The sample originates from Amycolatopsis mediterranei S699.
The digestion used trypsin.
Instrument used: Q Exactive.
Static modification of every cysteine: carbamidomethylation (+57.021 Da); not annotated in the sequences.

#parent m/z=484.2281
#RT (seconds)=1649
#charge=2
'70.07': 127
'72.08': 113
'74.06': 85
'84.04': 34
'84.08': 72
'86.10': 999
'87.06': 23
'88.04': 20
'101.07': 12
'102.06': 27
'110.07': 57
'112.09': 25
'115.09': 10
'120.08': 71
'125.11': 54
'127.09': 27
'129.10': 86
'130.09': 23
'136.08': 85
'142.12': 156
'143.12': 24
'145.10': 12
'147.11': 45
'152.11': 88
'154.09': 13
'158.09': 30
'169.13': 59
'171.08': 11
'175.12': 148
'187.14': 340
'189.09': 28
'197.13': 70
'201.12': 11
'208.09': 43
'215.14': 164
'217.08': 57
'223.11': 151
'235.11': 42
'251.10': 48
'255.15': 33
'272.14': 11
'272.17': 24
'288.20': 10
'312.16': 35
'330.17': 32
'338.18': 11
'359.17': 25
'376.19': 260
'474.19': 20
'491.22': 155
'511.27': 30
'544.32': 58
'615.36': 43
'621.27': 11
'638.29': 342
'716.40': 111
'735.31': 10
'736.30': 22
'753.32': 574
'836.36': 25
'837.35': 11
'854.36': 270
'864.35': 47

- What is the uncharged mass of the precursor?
  The m/z less the proton mass (1.00728), all multiplied by 2, is 966.442 Da.

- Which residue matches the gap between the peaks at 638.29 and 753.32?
  It works out to 115.03, which fits aspartate (D) (residue mass 115.03).

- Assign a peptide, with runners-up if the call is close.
  LTDFDSNR
Assignment confidence: almost certain

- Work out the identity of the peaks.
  {"immonium T": 74.06, "immonium L/I": 86.10, "immonium N": 87.06, "immonium D": 88.04, "immonium R-NH3": 112.09, "immonium F": 120.08, "y1-NH3": 158.09, "y1": 175.12, "a2": 187.14, "internal TD-CO": 189.09, "b2-H2O": 197.13, "b2": 215.14, "internal TD": 217.08, "y2-NH3": 272.14, "b3-H2O": 312.16, "b3": 330.17, "y3-NH3": 359.17, "y3": 376.19, "y4-NH3": 474.19, "y4": 491.22, "y5-NH3": 621.27, "y5": 638.29, "y6": 753.32, "y7-H2O": 836.36, "y7": 854.36}